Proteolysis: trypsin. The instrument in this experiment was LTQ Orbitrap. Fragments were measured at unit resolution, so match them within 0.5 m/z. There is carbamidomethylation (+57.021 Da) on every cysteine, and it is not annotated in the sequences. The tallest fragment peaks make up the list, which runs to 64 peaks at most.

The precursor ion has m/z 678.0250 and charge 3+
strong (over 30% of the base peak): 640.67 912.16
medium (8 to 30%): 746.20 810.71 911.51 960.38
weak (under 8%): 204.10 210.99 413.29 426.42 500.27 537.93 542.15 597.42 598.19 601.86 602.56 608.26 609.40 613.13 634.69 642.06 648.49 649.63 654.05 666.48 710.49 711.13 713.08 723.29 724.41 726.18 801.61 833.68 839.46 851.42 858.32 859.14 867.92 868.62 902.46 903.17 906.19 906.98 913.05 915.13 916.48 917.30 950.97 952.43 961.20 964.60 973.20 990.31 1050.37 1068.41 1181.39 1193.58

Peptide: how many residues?
The peptide is 19 residues long.

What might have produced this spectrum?
LPSDEALLTQIKDGFAEGK
Reliability: 99%

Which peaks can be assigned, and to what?
  608.26 y6
  723.29 y7
  851.42 y8
  597.42 y11++
  654.05 y12++
  710.49 y13++
  746.20 y14++
  810.71 y15++
  867.92 y16++
  911.51 y17++
  960.38 y18++
  640.67 y18+++
  726.18 b7
  713.08 b13++
  915.13 b17++
  902.46 y17-H2O++
  609.40 y6 isotope
  724.41 y7 isotope

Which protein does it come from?
Translation initiation factor 5A C-terminal domain-containing protein (OsJ_12660, B9F5T2), residues 447 to 465; it is shared, with other genes numbering 2.

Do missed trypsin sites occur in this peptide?
1 found, after K12.

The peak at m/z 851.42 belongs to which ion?
The peak at m/z 851.42 is y8: the last 8 residues (KDGFAEGK), charge 1+.